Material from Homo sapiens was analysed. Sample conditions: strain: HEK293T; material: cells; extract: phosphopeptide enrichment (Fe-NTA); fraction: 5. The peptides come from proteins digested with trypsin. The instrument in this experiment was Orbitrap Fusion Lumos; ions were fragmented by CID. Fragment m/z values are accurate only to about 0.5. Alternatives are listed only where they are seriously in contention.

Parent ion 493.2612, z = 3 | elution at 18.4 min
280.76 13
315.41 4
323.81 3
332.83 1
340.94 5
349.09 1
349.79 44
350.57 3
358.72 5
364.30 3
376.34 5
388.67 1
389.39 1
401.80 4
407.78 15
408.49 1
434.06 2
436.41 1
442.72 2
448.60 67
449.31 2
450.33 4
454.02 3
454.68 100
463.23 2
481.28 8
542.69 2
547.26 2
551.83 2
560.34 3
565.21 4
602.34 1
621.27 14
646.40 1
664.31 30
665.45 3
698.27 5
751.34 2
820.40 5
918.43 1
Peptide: (tmt)-YATVSS(ph)PSK(tmt) (prob. 0.98)
Theoretical neutral mass: 1476.7631 Da | Precursor error: -0.9 ppm | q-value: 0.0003 | Species: Homo sapiens | Precursor neutral mass: 1476.762 Da | Order taken from the database: Y1-T3
Peak assignments: 463.23 [y2 +SK(tmt)] | 560.34 [y3 +P] | 280.76 [y3^2] | 364.30 [y4^2 +S(ph)] | 407.78 [y5^2 +S] | 565.21 [b3 +(tmt)-YAT] | 664.31 [b4 +V] | 751.34 [b5 +S] | 918.43 [b6 +S(ph)] | 551.83 [b8^2 +PS] | 315.41 [y4-H3PO4^2] | 358.72 [y5-H3PO4^2] | 323.81 [b4-H2O^2] | 820.40 [b6-H3PO4] | 448.60 [y6-H2O^2 or y6-NH3^2] | 665.45 [b4+i]